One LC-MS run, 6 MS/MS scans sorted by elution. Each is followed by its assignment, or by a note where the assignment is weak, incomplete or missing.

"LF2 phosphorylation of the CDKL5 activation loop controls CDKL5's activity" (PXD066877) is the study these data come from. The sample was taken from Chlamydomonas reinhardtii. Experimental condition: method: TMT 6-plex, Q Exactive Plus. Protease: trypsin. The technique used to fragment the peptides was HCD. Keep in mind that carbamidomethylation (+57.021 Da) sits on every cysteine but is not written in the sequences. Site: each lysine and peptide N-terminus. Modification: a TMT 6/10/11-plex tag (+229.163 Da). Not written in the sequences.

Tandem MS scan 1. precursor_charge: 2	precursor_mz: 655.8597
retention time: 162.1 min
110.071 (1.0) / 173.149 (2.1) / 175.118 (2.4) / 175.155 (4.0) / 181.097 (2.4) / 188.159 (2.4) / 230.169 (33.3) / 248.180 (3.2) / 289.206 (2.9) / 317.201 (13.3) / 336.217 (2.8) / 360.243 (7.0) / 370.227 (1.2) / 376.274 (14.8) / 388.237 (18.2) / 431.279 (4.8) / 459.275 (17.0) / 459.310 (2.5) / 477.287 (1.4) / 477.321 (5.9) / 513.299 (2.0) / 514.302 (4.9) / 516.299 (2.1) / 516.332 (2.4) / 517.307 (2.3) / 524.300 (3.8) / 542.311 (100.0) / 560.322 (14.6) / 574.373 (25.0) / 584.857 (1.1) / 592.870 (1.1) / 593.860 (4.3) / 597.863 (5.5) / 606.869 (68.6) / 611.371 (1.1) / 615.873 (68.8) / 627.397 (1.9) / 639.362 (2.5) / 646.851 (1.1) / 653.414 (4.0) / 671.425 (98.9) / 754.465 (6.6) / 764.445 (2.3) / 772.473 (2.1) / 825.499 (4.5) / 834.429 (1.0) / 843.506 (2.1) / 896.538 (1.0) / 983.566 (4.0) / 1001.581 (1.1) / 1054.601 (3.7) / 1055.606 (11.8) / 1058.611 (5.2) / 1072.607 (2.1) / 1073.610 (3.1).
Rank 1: SAAT(ph)PPTK
Certainty: 0.99
Annotation:
110.071 (1.0) unknown / 173.149 (2.1) unknown / 175.118 (2.4) unknown / 175.155 (4.0) unknown / 181.097 (2.4) unknown / 188.159 (2.4) unknown / 230.169 (33.3) intact tag / 248.180 (3.2) unknown / 289.206 (2.9) a1 / 317.201 (13.3) b1 / 336.217 (2.8) y4++ / 360.243 (7.0) a2 / 370.227 (1.2) b2-H2O / 376.274 (14.8) y1 / 388.237 (18.2) b2 / 431.279 (4.8) a3 / 459.275 (17.0) b3 / 459.310 (2.5) y2-H2O / 477.287 (1.4) unknown / 477.321 (5.9) y2 / 513.299 (2.0) unknown / 514.302 (4.9) unknown / 516.299 (2.1) unknown / 516.332 (2.4) unknown / 517.307 (2.3) unknown / 524.300 (3.8) unknown / 542.311 (100.0) b4-H3PO4 / 560.322 (14.6) unknown / 574.373 (25.0) y3 / 584.857 (1.1) unknown / 592.870 (1.1) unknown / 593.860 (4.3) unknown / 597.863 (5.5) unknown / 606.869 (68.6) precursor-H3PO4++ / 611.371 (1.1) unknown / 615.873 (68.8) unknown / 627.397 (1.9) unknown / 639.362 (2.5) b5-H3PO4 / 646.851 (1.1) precursor-H2O++ / 653.414 (4.0) y4-H2O / 671.425 (98.9) y4 / 754.465 (6.6) y5-H3PO4 / 764.445 (2.3) unknown / 772.473 (2.1) unknown / 825.499 (4.5) y6-H3PO4 / 834.429 (1.0) y5-H2O / 843.506 (2.1) unknown / 896.538 (1.0) y7-H3PO4 / 983.566 (4.0) unknown / 1001.581 (1.1) unknown / 1054.601 (3.7) unknown / 1055.606 (11.8) unknown / 1058.611 (5.2) unknown / 1072.607 (2.1) unknown / 1073.610 (3.1) unknown.

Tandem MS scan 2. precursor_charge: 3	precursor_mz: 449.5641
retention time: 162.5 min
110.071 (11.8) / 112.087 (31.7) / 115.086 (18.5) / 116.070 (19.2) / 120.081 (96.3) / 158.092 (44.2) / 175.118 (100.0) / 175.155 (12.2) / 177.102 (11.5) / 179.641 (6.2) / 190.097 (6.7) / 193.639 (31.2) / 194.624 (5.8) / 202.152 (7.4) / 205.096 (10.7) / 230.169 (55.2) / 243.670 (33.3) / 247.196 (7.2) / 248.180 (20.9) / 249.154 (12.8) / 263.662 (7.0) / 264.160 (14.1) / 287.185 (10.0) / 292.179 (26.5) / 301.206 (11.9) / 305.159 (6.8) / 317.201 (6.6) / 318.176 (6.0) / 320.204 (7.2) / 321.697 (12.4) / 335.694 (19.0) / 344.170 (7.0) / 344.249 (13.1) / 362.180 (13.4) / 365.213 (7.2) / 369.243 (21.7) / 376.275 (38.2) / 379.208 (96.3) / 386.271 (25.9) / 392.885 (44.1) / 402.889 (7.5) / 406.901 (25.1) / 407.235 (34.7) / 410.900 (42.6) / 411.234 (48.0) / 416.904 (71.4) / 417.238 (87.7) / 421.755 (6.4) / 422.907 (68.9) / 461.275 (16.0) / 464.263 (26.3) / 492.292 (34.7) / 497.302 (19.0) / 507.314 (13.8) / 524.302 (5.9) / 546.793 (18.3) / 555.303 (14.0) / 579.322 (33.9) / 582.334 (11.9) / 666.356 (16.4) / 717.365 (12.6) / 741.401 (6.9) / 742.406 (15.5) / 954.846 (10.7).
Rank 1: RQS(ph)SSLGFR
Certainty: 0.99
Annotation:
110.071 (11.8) unknown / 112.087 (31.7) immonium R-NH3 / 115.086 (18.5) unknown / 116.070 (19.2) unknown / 120.081 (96.3) immonium F / 158.092 (44.2) y1-NH3 / 175.118 (100.0) y1 / 175.155 (12.2) unknown / 177.102 (11.5) internal GF-CO / 179.641 (6.2) unknown / 190.097 (6.7) unknown / 193.639 (31.2) b1++ / 194.624 (5.8) unknown / 202.152 (7.4) unknown / 205.096 (10.7) internal GF / 230.169 (55.2) intact tag / 243.670 (33.3) unknown / 247.196 (7.2) unknown / 248.180 (20.9) unknown / 249.154 (12.8) b2-NH3++ / 263.662 (7.0) unknown / 264.160 (14.1) unknown / 287.185 (10.0) unknown / 292.179 (26.5) b3-H3PO4++ / 301.206 (11.9) unknown / 305.159 (6.8) y2-NH3 / 317.201 (6.6) unknown / 318.176 (6.0) unknown / 320.204 (7.2) unknown / 321.697 (12.4) unknown / 335.694 (19.0) b4-H3PO4++ / 344.170 (7.0) unknown / 344.249 (13.1) unknown / 362.180 (13.4) y3-NH3 / 365.213 (7.2) unknown / 369.243 (21.7) unknown / 376.275 (38.2) unknown / 379.208 (96.3) y3 / 386.271 (25.9) b1 / 392.885 (44.1) unknown / 402.889 (7.5) unknown / 406.901 (25.1) unknown / 407.235 (34.7) unknown / 410.900 (42.6) unknown / 411.234 (48.0) unknown / 416.904 (71.4) precursor-H3PO4+++ / 417.238 (87.7) precursor-H3PO4+++ M+1 / 421.755 (6.4) unknown / 422.907 (68.9) unknown / 461.275 (16.0) unknown / 464.263 (26.3) b7-H3PO4++ / 492.292 (34.7) y4 / 497.302 (19.0) b2-NH3 / 507.314 (13.8) unknown / 524.302 (5.9) unknown / 546.793 (18.3) unknown / 555.303 (14.0) unknown / 579.322 (33.9) y5 / 582.334 (11.9) unknown / 666.356 (16.4) y6 / 717.365 (12.6) unknown / 741.401 (6.9) unknown / 742.406 (15.5) unknown / 954.846 (10.7) unknown.

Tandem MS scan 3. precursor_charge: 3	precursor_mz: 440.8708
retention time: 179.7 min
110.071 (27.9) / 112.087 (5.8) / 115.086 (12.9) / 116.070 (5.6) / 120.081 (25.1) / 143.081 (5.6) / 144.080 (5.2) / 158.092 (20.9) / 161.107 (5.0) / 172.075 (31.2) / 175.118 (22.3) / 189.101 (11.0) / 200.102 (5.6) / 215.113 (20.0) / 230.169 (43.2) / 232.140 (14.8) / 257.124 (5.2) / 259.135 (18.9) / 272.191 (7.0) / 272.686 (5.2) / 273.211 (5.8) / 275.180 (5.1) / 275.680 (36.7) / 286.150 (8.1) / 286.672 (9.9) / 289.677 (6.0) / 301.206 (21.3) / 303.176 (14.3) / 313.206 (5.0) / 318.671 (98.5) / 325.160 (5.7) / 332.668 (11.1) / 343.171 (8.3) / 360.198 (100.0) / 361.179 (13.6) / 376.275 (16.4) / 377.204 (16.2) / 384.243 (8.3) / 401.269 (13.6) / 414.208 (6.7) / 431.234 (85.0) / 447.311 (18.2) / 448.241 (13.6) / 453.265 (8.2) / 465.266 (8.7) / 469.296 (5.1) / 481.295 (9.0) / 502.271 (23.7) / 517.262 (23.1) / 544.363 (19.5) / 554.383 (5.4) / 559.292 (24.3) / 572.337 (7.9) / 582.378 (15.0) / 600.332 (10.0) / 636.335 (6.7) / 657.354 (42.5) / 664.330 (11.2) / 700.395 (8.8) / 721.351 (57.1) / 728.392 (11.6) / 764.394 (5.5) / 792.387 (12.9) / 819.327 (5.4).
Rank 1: M(ox)AS(ph)FGAAGAGR
Certainty: 0.99
Annotation:
110.071 (27.9) unknown / 112.087 (5.8) immonium R-NH3 / 115.086 (12.9) internal AA-CO / 116.070 (5.6) unknown / 120.081 (25.1) immonium F / 143.081 (5.6) internal AA / 144.080 (5.2) unknown / 158.092 (20.9) y1-NH3 / 161.107 (5.0) unknown / 172.075 (31.2) unknown / 175.118 (22.3) y1 / 189.101 (11.0) unknown / 200.102 (5.6) internal GAA / 215.113 (20.0) y2-NH3 / 230.169 (43.2) intact tag / 232.140 (14.8) y2 / 257.124 (5.2) internal GAAG / 259.135 (18.9) unknown / 272.191 (7.0) unknown / 272.686 (5.2) unknown / 273.211 (5.8) unknown / 275.180 (5.1) unknown / 275.680 (36.7) unknown / 286.150 (8.1) y3-NH3 / 286.672 (9.9) unknown / 289.677 (6.0) unknown / 301.206 (21.3) unknown / 303.176 (14.3) y3 / 313.206 (5.0) unknown / 318.671 (98.5) unknown / 325.160 (5.7) unknown / 332.668 (11.1) unknown / 343.171 (8.3) y4-NH3 / 360.198 (100.0) y4 / 361.179 (13.6) unknown / 376.275 (16.4) unknown / 377.204 (16.2) b1 / 384.243 (8.3) b2-CH4SO / 401.269 (13.6) unknown / 414.208 (6.7) y5-NH3 / 431.234 (85.0) y5 / 447.311 (18.2) unknown / 448.241 (13.6) b2 / 453.265 (8.2) unknown / 465.266 (8.7) unknown / 469.296 (5.1) unknown / 481.295 (9.0) unknown / 502.271 (23.7) y6 / 517.262 (23.1) b3-H3PO4 / 544.363 (19.5) unknown / 554.383 (5.4) unknown / 559.292 (24.3) y7 / 572.337 (7.9) unknown / 582.378 (15.0) unknown / 600.332 (10.0) unknown / 636.335 (6.7) unknown / 657.354 (42.5) unknown / 664.330 (11.2) b4-H3PO4 / 700.395 (8.8) unknown / 721.351 (57.1) b5-H3PO4 / 728.392 (11.6) unknown / 764.394 (5.5) unknown / 792.387 (12.9) b6-H3PO4 / 819.327 (5.4) b5.

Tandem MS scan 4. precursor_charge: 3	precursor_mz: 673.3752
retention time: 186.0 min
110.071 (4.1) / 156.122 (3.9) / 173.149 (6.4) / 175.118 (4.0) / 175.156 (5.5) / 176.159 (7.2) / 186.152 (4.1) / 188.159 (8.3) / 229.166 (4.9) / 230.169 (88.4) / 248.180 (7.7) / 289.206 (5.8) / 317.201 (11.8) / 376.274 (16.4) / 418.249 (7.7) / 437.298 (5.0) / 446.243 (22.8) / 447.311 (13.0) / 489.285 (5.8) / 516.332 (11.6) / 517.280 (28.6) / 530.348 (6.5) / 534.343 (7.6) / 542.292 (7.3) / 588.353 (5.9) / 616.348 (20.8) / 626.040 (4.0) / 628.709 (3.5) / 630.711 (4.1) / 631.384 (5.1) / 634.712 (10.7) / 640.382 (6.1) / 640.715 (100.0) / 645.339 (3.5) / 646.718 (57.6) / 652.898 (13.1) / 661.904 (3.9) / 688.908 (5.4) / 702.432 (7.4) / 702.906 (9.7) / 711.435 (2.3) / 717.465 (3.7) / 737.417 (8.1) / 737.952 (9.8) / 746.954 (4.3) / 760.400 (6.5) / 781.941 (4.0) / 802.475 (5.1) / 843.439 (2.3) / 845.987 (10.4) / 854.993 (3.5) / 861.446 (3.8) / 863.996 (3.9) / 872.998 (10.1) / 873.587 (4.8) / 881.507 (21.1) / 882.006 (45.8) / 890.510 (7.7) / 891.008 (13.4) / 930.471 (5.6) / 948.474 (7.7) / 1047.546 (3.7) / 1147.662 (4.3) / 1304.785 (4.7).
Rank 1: SEAVGSTSVKS(ph)AK
Certainty: 0.99
Annotation:
110.071 (4.1) unknown / 156.122 (3.9) unknown / 173.149 (6.4) unknown / 175.118 (4.0) unknown / 175.156 (5.5) unknown / 176.159 (7.2) unknown / 186.152 (4.1) unknown / 188.159 (8.3) unknown / 229.166 (4.9) unknown / 230.169 (88.4) intact tag / 248.180 (7.7) unknown / 289.206 (5.8) a1 / 317.201 (11.8) b1 / 376.274 (16.4) y1 / 418.249 (7.7) a2 / 437.298 (5.0) y4-H3PO4++ / 446.243 (22.8) b2 / 447.311 (13.0) y2 / 489.285 (5.8) a3 / 516.332 (11.6) y3-H3PO4 / 517.280 (28.6) b3 / 530.348 (6.5) y6-H3PO4++ / 534.343 (7.6) unknown / 542.292 (7.3) unknown / 588.353 (5.9) a4 / 616.348 (20.8) b4 / 626.040 (4.0) unknown / 628.709 (3.5) unknown / 630.711 (4.1) unknown / 631.384 (5.1) unknown / 634.712 (10.7) unknown / 640.382 (6.1) unknown / 640.715 (100.0) precursor-H3PO4+++ / 645.339 (3.5) unknown / 646.718 (57.6) unknown / 652.898 (13.1) y9-H3PO4++ / 661.904 (3.9) unknown / 688.908 (5.4) unknown / 702.432 (7.4) y10-H3PO4++ / 702.906 (9.7) b10++ / 711.435 (2.3) unknown / 717.465 (3.7) unknown / 737.417 (8.1) b11-H3PO4++ / 737.952 (9.8) y11-H3PO4++ / 746.954 (4.3) unknown / 760.400 (6.5) b6 / 781.941 (4.0) unknown / 802.475 (5.1) y12-H3PO4++ / 843.439 (2.3) b7-H2O / 845.987 (10.4) unknown / 854.993 (3.5) unknown / 861.446 (3.8) b7 / 863.996 (3.9) unknown / 872.998 (10.1) unknown / 873.587 (4.8) y4-H3PO4 / 881.507 (21.1) unknown / 882.006 (45.8) unknown / 890.510 (7.7) unknown / 891.008 (13.4) unknown / 930.471 (5.6) b8-H2O / 948.474 (7.7) b8 / 1047.546 (3.7) b9 / 1147.662 (4.3) unknown / 1304.785 (4.7) y9-H3PO4.

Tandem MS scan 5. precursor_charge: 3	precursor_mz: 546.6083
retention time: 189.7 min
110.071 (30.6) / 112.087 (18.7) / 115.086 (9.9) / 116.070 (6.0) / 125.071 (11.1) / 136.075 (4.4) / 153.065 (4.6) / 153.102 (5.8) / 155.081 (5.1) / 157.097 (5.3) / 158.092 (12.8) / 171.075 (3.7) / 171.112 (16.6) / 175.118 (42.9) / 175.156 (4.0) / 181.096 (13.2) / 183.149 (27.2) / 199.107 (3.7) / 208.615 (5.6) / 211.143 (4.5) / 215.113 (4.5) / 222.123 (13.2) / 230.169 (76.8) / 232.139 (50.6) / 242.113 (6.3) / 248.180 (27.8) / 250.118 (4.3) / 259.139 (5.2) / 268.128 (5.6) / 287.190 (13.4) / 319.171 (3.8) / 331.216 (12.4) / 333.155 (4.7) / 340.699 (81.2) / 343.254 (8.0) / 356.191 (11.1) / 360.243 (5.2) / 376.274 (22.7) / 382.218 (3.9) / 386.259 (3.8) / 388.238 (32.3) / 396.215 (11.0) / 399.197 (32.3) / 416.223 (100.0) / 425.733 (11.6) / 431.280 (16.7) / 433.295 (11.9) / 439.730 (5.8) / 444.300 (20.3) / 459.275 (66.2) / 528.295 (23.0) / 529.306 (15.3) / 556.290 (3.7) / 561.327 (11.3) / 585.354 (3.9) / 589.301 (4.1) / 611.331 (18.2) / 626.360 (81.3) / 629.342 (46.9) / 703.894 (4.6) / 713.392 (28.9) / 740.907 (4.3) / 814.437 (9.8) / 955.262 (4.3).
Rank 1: GTAST(ph)PTSPLPGSR
Certainty: 0.70
Next best: GTAS(ph)TPTSPLPGSR [0.30]
The fragments leave the site open.
Annotation, assuming the first:
110.071 (30.6) unknown / 112.087 (18.7) immonium R-NH3 / 115.086 (9.9) unknown / 116.070 (6.0) unknown / 125.071 (11.1) unknown / 136.075 (4.4) unknown / 153.065 (4.6) unknown / 153.102 (5.8) unknown / 155.081 (5.1) internal PG / 157.097 (5.3) unknown / 158.092 (12.8) y1-NH3 / 171.075 (3.7) unknown / 171.112 (16.6) internal PT-CO / 175.118 (42.9) y1 / 175.156 (4.0) unknown / 181.096 (13.2) internal PT-H2O / 183.149 (27.2) internal PL-CO / 199.107 (3.7) internal PT / 208.615 (5.6) y4++ / 211.143 (4.5) internal PL / 215.113 (4.5) unknown / 222.123 (13.2) unknown / 230.169 (76.8) intact tag / 232.139 (50.6) unknown / 242.113 (6.3) internal PGS / 248.180 (27.8) unknown / 250.118 (4.3) unknown / 259.139 (5.2) unknown / 268.128 (5.6) unknown / 287.190 (13.4) b1 / 319.171 (3.8) y3 / 331.216 (12.4) unknown / 333.155 (4.7) unknown / 340.699 (81.2) unknown / 343.254 (8.0) unknown / 356.191 (11.1) unknown / 360.243 (5.2) a2 / 376.274 (22.7) unknown / 382.218 (3.9) unknown / 386.259 (3.8) unknown / 388.238 (32.3) b2 / 396.215 (11.0) unknown / 399.197 (32.3) y4-NH3 / 416.223 (100.0) y4 / 425.733 (11.6) unknown / 431.280 (16.7) a3 / 433.295 (11.9) unknown / 439.730 (5.8) unknown / 444.300 (20.3) unknown / 459.275 (66.2) b3 / 528.295 (23.0) b4-H2O / 529.306 (15.3) y5 / 556.290 (3.7) unknown / 561.327 (11.3) unknown / 585.354 (3.9) unknown / 589.301 (4.1) unknown / 611.331 (18.2) unknown / 626.360 (81.3) y6 / 629.342 (46.9) b5-H3PO4 / 703.894 (4.6) unknown / 713.392 (28.9) y7 / 740.907 (4.3) unknown / 814.437 (9.8) y8 / 955.262 (4.3) unknown.

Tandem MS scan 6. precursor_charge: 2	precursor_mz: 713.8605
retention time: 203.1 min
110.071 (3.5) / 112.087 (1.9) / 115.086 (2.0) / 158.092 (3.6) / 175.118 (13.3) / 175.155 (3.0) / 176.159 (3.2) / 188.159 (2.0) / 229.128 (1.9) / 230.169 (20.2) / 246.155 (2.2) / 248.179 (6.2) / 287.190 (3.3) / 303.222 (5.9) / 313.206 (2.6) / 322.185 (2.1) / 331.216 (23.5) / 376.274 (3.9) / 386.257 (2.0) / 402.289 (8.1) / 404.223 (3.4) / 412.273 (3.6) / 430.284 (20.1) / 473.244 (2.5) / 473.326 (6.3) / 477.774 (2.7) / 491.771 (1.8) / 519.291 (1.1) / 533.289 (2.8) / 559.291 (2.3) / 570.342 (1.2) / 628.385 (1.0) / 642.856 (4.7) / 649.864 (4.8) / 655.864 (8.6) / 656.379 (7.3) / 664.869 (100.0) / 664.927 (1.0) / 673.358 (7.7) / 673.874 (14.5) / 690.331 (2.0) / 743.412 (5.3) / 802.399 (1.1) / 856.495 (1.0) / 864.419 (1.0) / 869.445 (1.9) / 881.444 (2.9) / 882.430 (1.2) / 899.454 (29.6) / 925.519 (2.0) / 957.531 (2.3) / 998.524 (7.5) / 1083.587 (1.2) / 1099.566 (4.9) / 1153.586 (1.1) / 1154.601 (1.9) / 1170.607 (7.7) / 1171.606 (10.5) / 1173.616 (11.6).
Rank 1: TVPESLS(ph)GTAR
Certainty: 0.98
Annotation:
110.071 (3.5) unknown / 112.087 (1.9) immonium R-NH3 / 115.086 (2.0) unknown / 158.092 (3.6) y1-NH3 / 175.118 (13.3) y1 / 175.155 (3.0) unknown / 176.159 (3.2) unknown / 188.159 (2.0) unknown / 229.128 (1.9) y2-NH3 / 230.169 (20.2) intact tag / 246.155 (2.2) y2 / 248.179 (6.2) unknown / 287.190 (3.3) unknown / 303.222 (5.9) a1 / 313.206 (2.6) unknown / 322.185 (2.1) unknown / 331.216 (23.5) b1 / 376.274 (3.9) unknown / 386.257 (2.0) unknown / 402.289 (8.1) a2 / 404.223 (3.4) y4 / 412.273 (3.6) b2-H2O / 430.284 (20.1) b2 / 473.244 (2.5) y5-H3PO4 / 473.326 (6.3) unknown / 477.774 (2.7) unknown / 491.771 (1.8) unknown / 519.291 (1.1) unknown / 533.289 (2.8) unknown / 559.291 (2.3) unknown / 570.342 (1.2) unknown / 628.385 (1.0) a4 / 642.856 (4.7) unknown / 649.864 (4.8) unknown / 655.864 (8.6) unknown / 656.379 (7.3) b4 / 664.869 (100.0) precursor-H3PO4++ / 664.927 (1.0) unknown / 673.358 (7.7) y7-H3PO4 / 673.874 (14.5) unknown / 690.331 (2.0) unknown / 743.412 (5.3) b5 / 802.399 (1.1) y8-H3PO4 / 856.495 (1.0) b6 / 864.419 (1.0) unknown / 869.445 (1.9) unknown / 881.444 (2.9) unknown / 882.430 (1.2) unknown / 899.454 (29.6) y9-H3PO4 / 925.519 (2.0) b7-H3PO4 / 957.531 (2.3) unknown / 998.524 (7.5) y10-H3PO4 / 1083.587 (1.2) b9-H3PO4 / 1099.566 (4.9) unknown / 1153.586 (1.1) unknown / 1154.601 (1.9) unknown / 1170.607 (7.7) unknown / 1171.606 (10.5) unknown / 1173.616 (11.6) unknown.